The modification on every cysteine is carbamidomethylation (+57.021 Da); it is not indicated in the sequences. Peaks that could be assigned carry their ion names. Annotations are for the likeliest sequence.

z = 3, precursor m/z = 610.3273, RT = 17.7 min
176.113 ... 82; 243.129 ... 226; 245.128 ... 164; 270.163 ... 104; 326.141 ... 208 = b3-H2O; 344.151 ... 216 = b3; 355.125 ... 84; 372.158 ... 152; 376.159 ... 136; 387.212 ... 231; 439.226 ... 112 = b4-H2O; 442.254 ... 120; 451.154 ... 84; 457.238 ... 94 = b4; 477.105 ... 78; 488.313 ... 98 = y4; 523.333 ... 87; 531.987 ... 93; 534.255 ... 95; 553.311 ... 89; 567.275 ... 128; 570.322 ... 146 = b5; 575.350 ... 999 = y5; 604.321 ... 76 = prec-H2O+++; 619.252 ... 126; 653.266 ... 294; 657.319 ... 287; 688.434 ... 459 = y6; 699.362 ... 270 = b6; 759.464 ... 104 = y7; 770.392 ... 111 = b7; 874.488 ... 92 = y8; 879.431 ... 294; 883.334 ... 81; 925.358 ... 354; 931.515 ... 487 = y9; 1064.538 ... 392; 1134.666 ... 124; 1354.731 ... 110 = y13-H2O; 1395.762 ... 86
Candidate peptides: {"QSQILEAQGDAISTVLR": "99%"}

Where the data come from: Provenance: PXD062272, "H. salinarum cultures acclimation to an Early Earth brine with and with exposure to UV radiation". Material from Halobacterium salinarum NRC-1 was analysed. Sample conditions: strain: NRC-1; material: cell envelope extract; extract: cell envelope proteins, tryptic digest. Peptides were produced with trypsin as the protease. The instrument was maXis.